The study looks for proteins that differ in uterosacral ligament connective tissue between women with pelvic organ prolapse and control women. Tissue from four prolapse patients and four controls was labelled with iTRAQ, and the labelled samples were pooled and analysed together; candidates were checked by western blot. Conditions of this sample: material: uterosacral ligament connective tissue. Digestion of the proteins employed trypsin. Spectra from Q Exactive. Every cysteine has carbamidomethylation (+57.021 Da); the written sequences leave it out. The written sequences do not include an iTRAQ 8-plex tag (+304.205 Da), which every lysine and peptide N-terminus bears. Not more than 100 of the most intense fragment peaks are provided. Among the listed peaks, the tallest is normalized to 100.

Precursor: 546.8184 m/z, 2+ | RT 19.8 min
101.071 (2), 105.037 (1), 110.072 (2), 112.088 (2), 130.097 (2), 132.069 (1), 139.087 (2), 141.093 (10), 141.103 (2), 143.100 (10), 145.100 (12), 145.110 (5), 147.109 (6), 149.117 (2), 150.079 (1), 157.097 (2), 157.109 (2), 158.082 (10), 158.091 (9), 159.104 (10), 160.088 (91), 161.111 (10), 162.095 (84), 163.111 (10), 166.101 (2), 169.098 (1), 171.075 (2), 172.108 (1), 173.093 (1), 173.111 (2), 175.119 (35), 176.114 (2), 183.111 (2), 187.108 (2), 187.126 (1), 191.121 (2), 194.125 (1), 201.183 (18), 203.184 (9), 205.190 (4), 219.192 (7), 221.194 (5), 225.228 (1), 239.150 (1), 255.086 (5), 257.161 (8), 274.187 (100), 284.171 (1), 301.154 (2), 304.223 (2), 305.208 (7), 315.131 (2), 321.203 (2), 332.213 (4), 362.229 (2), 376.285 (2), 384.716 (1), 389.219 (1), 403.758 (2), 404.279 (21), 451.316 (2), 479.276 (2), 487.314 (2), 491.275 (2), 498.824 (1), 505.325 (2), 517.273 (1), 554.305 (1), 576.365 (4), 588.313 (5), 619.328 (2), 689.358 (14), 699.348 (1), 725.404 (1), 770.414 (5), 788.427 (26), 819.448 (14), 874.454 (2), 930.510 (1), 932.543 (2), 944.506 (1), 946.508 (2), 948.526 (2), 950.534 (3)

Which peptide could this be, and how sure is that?
VTAQDVR - 99%

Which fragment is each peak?
| m/z | ion |
|---|---|
| 101.071 | immonium Q |
| 112.088 | immonium R-17 |
| 157.109 | y1-18 |
| 158.091 | y1-17 |
| 175.119 | y1 |
| 257.161 | y2-17 |
| 274.187 | y2 |
| 315.131 | internal-AQD |
| 376.285 | a1 |
| 389.219 | y3 |
| 404.279 | b1 |
| 487.314 | b2-18 |
| 505.325 | b2 |
| 517.273 | y4 |
| 576.365 | b3 |
| 588.313 | y5 |
| 689.358 | y6 |
| 819.448 | b5 |